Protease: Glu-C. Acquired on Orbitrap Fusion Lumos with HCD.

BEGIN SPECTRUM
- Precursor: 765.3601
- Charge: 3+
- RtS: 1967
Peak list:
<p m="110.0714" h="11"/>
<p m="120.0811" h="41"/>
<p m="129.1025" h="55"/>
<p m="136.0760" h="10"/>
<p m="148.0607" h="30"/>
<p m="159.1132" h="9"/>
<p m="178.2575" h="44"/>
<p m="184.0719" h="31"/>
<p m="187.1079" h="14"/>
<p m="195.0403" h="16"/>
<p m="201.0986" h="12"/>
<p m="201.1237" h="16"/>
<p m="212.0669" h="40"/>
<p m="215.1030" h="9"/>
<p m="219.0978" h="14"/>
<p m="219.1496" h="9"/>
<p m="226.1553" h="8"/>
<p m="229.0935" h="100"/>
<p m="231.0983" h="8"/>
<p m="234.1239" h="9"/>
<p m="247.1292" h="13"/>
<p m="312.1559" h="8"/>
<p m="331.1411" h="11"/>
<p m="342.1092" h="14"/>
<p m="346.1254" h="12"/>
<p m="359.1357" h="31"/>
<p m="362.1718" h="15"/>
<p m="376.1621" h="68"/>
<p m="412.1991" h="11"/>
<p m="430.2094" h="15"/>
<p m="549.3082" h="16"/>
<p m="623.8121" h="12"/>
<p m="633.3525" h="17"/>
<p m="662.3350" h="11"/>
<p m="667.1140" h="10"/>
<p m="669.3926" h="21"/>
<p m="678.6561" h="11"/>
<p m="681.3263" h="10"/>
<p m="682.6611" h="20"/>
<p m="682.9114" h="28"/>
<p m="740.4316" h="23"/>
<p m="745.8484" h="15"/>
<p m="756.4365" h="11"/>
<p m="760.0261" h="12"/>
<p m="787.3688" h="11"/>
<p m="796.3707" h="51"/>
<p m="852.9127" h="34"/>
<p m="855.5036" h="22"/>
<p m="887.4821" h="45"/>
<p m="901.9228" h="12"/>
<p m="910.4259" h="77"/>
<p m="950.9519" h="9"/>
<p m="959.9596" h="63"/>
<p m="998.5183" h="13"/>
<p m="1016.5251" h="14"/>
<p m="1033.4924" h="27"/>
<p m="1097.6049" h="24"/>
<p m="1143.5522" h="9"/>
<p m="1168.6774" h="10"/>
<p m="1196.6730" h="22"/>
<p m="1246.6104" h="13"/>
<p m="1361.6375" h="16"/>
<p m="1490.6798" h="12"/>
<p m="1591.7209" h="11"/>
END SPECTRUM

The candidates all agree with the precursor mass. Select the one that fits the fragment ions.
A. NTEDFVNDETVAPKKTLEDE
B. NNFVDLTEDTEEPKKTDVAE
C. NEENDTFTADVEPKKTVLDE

B
Matched b and y ions per candidate: 1 for A, 19 for B and 3 for C.

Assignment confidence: very high, 99%
Assigned peaks: F immonium = 120.0811 | y1 = 148.0607 | VD-CO internal = 187.1079 | a2 = 201.0986 | b2-NH3 = 212.0669 | VD internal = 215.1030 | y2 = 219.0978 | PK internal = 226.1553 | b2 = 229.0935 | TE internal = 231.0983 | TED internal = 346.1254 | b3-NH3 = 359.1357 | FVD internal = 362.1718 | b3 = 376.1621 | y11++ = 623.8121 | y6 = 662.3350 | PKKTDV internal = 669.3926 | y12++ = 681.3263 | y13++ = 745.8484 | b7-NH3 = 787.3688 | y14++ = 796.3707 | y15++ = 852.9127 | y8 = 887.4821 | y16++ = 910.4259 | y17-H2O++ = 950.9519 | y17++ = 959.9596 | y9-H2O = 998.5183 | y9 = 1016.5251 | y18++ = 1033.4924 | y11 = 1246.6104 | y12 = 1361.6375 | y13 = 1490.6798 | y14 = 1591.7209